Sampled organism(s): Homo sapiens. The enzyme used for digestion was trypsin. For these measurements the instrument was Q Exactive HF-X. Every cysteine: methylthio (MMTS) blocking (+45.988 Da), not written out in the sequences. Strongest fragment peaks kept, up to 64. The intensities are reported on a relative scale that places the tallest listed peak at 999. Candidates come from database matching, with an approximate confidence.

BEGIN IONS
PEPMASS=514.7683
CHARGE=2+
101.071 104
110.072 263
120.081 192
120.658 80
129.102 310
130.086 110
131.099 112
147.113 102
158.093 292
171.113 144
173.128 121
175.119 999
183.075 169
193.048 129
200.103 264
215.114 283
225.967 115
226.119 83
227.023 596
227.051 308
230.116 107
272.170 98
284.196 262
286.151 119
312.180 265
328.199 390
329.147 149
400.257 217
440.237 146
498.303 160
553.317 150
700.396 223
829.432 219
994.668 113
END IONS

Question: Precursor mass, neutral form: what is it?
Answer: A neutral mass of 1027.522 Da follows from (m/z − 1.00728) × 2.

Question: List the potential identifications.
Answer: AQEFLQHR
Certainty: 0.99
Other candidates: none

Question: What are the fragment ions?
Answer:
* 175.12 = y_1
* 312.18 = y_2
* 440.24 = y_3
* 553.32 = y_4
* 700.40 = y_5
* 829.43 = y_6
* 200.10 = b_2
* 329.15 = b_3
* 158.09 = y_1-NH3
* 183.08 = b_2-NH3
* 101.07 = imm. Q
* 110.07 = imm. H
* 120.08 = imm. F